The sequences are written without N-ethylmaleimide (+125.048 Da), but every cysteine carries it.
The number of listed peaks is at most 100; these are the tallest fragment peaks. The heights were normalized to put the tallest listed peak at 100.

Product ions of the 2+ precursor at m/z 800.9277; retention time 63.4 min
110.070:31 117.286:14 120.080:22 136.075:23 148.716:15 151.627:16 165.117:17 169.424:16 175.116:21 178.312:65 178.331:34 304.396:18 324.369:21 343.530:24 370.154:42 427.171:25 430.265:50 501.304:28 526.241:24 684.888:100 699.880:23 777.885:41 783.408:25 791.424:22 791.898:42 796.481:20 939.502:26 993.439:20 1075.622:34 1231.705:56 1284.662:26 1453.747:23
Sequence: TMHGVTNLFVAPSVK
Match probability: 0.90
Mods: none
Chemical formula: C72H117N19O20S
Calculated mass: 1599.8443 Da
Precursor mass error: -2.2 ppm
Explained intensity: 43%
Bond coverage: 6 of 14
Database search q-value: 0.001
Fragment ions: 110.070 -> imm. H; 120.080 -> imm. F; 370.154 -> b3; 427.171 -> b4; 430.265 -> y4; 501.304 -> y5; 526.241 -> b5; 684.888 -> y13++; 1075.622 -> y10; 1231.705 -> y12

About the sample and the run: Organisms in this study: Yarrowia lipolytica and Rhodotorula toruloides. Experimental condition: strain: IFO0880; material: cells; method: label-free data-dependent acquisition, Orbitrap Fusion Lumos. Digestion was done with trypsin. Fragmentation | HCD.